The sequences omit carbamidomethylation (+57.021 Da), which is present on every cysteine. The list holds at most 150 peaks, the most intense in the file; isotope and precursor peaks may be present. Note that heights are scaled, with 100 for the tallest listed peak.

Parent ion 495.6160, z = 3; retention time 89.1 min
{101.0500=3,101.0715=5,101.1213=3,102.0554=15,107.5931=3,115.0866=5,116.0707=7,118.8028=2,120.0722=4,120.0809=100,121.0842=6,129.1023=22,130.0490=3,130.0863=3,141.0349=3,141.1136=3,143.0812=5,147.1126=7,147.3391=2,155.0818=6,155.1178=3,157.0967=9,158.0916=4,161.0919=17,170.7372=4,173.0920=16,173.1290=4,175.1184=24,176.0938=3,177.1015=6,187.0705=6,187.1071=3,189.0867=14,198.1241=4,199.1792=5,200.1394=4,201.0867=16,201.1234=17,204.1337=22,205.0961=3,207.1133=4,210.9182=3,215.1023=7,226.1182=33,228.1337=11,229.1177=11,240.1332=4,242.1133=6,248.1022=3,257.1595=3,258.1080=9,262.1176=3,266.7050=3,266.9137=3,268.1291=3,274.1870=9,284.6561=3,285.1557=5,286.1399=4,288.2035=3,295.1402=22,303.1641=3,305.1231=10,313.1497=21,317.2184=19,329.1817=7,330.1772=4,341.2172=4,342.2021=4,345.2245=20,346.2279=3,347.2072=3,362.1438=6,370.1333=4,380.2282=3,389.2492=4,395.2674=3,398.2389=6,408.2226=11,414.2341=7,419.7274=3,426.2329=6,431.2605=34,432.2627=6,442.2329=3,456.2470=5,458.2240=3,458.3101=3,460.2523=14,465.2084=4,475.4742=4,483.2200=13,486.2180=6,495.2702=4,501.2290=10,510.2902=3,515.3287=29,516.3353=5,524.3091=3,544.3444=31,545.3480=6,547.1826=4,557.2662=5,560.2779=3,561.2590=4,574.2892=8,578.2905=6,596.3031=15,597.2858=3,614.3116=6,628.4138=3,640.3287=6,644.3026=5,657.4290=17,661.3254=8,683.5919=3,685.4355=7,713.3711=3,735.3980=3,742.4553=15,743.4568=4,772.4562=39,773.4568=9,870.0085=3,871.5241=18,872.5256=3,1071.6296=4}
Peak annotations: 101.0715 [Imm-Q]; 129.1023 [y1-18]; 130.0863 [y1-17]; 147.1126 [y1]; 161.0919 [a2]; 187.1071 [y2-17]; 189.0867 [b2]; 204.1337 [y2]; 268.1291 [b3-18]; 285.1557 [NLG internal]; 286.1399 [b3]; 295.1402 [SPQ-18 internal]; 313.1497 [SPQ internal]; 317.2184 [y3]; 329.1817 [QSI internal]; 341.2172 [LIN internal]; 342.2021 [DLI internal]; 398.2389 [INLG internal]; 414.2341 [y4-17]; 426.2329 [PQSI internal]; 431.2605 [y4]; 432.2627 [y4 isotope]; 456.2470 [DLIN internal]; 483.2200 [b5-18]; 501.2290 [b5]; 544.3444 [y5]; 545.3480 [y5 isotope]; 596.3031 [b6-18]; 597.2858 [b6-17]; 614.3116 [b6]; 640.3287 [PQSIVD internal]; 657.4290 [y6]; 772.4562 [y7]; 773.4568 [y7 isotope]; 871.5241 [y8]; 872.5256 [y8 isotope]; 1071.6296 [y10]
Suggested sequence: TSPQSIVDLINLGK, very strong
Elemental formula: C65H113N17O22
Theoretical neutral mass: 1483.8246 Da
Precursor error: +1.1 ppm
Share of listed intensity explained: 39%
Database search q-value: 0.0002
Order not fixed by the main ion series: T1-S2

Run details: Sample: Marchantia polymorpha. Sample details: run type: fraction series; material: thallus with rhizoids; pooled conditions: Tak-1, Tak-2, Mpfer-1, Mpmri-1; extract: strong cation exchange fractionation; fraction: SCX fraction 6. Digestion enzyme: trypsin. MS2 spectra: HCD, acquired on Q Exactive Plus.